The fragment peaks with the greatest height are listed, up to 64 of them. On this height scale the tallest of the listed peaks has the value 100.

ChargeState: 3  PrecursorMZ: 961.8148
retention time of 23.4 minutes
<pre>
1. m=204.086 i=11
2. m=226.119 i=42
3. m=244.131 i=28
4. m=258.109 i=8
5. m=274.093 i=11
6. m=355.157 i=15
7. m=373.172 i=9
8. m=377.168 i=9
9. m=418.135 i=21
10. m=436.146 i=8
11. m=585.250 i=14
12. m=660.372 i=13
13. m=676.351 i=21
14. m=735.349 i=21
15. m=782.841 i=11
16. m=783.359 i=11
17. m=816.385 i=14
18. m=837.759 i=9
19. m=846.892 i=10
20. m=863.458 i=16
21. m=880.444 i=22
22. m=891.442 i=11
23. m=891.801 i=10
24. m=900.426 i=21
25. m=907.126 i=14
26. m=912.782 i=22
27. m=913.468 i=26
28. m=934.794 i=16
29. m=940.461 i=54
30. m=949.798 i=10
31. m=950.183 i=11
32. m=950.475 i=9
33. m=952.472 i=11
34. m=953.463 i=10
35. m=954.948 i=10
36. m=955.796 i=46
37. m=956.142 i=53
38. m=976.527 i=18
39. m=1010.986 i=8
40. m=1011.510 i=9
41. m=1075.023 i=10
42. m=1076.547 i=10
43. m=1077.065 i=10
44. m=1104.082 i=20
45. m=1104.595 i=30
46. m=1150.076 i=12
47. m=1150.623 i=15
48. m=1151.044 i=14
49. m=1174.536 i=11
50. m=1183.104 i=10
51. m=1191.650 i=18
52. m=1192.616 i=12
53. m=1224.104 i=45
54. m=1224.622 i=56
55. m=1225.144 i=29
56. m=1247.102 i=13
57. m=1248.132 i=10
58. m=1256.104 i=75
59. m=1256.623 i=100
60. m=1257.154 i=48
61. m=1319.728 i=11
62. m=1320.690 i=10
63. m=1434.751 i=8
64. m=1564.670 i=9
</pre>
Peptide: (+42.01)-SDKPDM(+15.99)AEIEKFDKSKLKKTETQE, 90%
PTMs: acetylation on the N-terminus and oxidation on M6; Elemental formula: C123H203N31O46S; Intensity explained: 24%; Bonds covered: 8 of 23; From protein: Thymosin beta-4 (TMSB4X, P62328); Position in protein: 2-25; Species: Homo sapiens; Observed mass: 2882.423 Da; Order not fixed by the main ion series: S1-K3, P4-D5, M6-D13, S15-K16, K19-E21, T22-E24
Matched peaks: y3 +TQE = 377.168; y6 +KTE = 735.349; y7 +K = 863.458; y8 +L = 976.527; y10 +SK = 1191.650; y11 +K = 1319.728; y11 2+ = 660.372; y19 2+ = 1150.076; y21 3+ +PD = 837.759; b3 +(+42.01)-SDK = 373.172; b5 +PD = 585.250; b13 = 1564.670; b13 2+ = 782.841; b14 2+ +K = 846.892; b17 2+ +SKL = 1010.986; y2-H2O = 258.109; b3-H2O = 355.157; parent-H2O 3+ = 955.796; parent-NH3 3+ = 956.142

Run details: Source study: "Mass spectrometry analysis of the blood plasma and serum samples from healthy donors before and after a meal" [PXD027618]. The sample was taken from Homo sapiens. Sample conditions: material: blood serum; clinical group: healthy; extract: endogenous peptides (below 10 kDa ultrafiltrate, C18 desalted). Enzyme field: none; sample not digested. Measured on Q Exactive HF.